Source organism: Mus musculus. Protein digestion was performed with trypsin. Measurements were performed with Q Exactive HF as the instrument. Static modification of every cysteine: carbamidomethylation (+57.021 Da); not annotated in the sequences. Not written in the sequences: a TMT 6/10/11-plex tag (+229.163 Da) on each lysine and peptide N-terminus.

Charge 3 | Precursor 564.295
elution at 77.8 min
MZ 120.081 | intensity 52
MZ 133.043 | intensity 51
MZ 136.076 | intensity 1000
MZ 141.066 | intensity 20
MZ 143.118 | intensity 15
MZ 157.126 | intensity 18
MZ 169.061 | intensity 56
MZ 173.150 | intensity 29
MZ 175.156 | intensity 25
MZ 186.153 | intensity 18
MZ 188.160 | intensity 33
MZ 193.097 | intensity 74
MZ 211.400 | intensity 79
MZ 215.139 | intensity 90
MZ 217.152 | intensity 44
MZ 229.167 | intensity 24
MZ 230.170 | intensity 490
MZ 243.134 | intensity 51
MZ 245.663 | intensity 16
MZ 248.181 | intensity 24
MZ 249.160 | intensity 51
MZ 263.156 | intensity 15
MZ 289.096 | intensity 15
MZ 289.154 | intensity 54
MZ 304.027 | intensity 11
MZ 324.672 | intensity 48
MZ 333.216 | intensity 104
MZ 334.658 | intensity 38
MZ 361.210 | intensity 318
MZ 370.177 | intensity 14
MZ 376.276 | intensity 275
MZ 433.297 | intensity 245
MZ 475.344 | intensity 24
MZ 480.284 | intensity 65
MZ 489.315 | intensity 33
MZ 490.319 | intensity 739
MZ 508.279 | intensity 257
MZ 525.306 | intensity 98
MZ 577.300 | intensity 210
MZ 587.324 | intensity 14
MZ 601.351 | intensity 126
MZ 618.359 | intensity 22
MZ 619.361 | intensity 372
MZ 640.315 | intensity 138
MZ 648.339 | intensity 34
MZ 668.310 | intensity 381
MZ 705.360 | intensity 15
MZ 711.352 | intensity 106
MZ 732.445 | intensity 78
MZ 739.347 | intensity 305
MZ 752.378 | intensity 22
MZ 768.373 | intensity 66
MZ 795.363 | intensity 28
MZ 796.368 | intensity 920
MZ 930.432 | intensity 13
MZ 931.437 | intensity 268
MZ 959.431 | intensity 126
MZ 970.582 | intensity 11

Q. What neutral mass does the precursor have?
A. The value is 1689.863 Da, the product of (m/z − 1.00728) and 3.

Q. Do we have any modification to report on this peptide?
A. Modifications to report: none.

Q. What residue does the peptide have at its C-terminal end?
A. K, that is, lysine.

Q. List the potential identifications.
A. MFCAGYLEGGK
Estimated confidence: confident, 99%
Other candidates: n/a

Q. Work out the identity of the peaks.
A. y1 376.276; y2 433.297; y2^2+ 217.152; y3 490.319; y3^2+ 245.663; y4 619.361; y5 732.445; b1 361.210; b2 508.279; b3 668.310; b4 739.347; b5 796.368; b6 959.431; y4-18 601.351; a1 333.216; a2 480.284; a3 640.315; a4 711.352; a5 768.373; a6 931.437; int. LE-28 215.139; int. LE 243.134; int. CAG 289.096; imm. F 120.081; imm. C(cam) 133.043; imm. Y 136.076; tag ion 230.170